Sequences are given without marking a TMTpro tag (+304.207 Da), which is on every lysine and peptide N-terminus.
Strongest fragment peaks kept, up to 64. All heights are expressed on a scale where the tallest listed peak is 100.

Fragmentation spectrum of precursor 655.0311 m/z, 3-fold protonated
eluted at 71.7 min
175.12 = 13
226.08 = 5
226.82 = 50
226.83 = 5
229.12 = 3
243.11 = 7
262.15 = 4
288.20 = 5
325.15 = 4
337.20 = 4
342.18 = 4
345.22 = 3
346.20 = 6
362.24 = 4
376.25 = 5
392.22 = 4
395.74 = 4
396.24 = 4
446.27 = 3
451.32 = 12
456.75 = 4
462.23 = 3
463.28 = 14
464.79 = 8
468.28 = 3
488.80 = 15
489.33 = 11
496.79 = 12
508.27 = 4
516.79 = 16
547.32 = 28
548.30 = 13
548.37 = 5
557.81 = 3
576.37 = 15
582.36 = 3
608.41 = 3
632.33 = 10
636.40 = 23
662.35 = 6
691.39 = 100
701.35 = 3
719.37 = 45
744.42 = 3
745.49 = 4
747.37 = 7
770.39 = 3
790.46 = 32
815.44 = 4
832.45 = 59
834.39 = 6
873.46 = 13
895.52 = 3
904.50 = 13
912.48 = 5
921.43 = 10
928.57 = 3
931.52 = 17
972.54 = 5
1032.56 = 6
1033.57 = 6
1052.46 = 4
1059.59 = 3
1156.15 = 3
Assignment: GTLDVNQVIGDTTAVR (high, 99%)
Chemical formula: C77[13C]7H144N22[15N]2O29
Theoretical neutral mass: 1962.0707 Da
Error: +0.4 ppm
Bonds covered: 14 of 15
Precursor neutral mass: 1962.071 Da
Annotation: 175.12 is y1, 229.12 is internal LD, 243.11 is internal NQ, 342.18 is internal VNQ, 345.22 is y3, 362.24 is b1, 446.27 is y4, 463.28 is b2, 547.32 is y5, 548.37 is a3, 576.37 is b3, 662.35 is y6, 691.39 is b4, 701.35 is y7-18, 719.37 is y7, 790.46 is b5, 832.45 is y8, 904.50 is b6, 931.52 is y9, 1032.56 is b7, 1033.57 is b7 iso1, 1059.59 is y10

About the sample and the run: Enzymatic digestion was performed using trypsin. The peptides were measured on Orbitrap Fusion Lumos.